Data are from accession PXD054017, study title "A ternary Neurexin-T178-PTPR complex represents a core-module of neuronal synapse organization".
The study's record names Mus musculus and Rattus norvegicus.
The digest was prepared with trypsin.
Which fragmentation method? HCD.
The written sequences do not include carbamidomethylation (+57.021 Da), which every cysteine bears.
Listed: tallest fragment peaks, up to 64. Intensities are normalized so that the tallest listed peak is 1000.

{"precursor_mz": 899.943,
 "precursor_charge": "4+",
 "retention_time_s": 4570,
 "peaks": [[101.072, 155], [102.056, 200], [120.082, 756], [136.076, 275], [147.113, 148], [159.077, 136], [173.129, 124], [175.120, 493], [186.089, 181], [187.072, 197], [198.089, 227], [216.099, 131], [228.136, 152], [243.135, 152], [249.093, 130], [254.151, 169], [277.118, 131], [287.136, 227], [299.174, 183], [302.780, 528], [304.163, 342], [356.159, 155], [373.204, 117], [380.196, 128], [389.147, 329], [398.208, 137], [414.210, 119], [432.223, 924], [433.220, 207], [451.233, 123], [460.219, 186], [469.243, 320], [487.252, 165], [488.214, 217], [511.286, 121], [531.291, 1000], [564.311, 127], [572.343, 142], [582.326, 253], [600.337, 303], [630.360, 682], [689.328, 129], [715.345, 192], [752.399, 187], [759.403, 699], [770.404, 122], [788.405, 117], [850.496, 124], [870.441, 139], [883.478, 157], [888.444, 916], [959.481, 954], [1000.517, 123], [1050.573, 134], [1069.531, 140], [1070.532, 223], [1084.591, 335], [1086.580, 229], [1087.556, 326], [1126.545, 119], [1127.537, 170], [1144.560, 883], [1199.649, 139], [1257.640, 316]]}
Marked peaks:
175.120	y1
304.163	y2
432.223	y3
531.291	y4
630.360	y5
759.403	y6
888.444	y7
959.481	y8
1144.560	y10
1257.640	y11
159.077	b2
216.099	b3
287.136	b4
487.252	b6
600.337	b7
1086.580	b12
414.210	y3-H2O
870.441	y7-H2O
1126.545	y10-H2O
1127.537	y10-NH3
198.089	b3-H2O
356.159	b5-H2O
469.243	b6-H2O
582.326	b7-H2O
770.404	b9-H2O
572.343	a7
186.089	internal AN
187.072	internal EG
228.136	internal NL
243.135	internal LE
249.093	internal TM[Oxidation]
277.118	internal FE
299.174	internal LAN
101.072	Q immonium
102.056	E immonium
120.082	F immonium
Suggested sequence: ASGASILSTLANLEGEETFEATM[Oxidation]LGQAEEVVQER, probability 0.99
Mods: oxidation on M23 | Chemical formula: C151H246N40O59S | Monoisotopic mass: 3595.7200 Da | Share of listed intensity explained: 70% | Bond coverage: 16 of 33 | Order not fixed by the main ion series: A1-S2, S5-I6, S8-N12, L13-M23, G25-Q26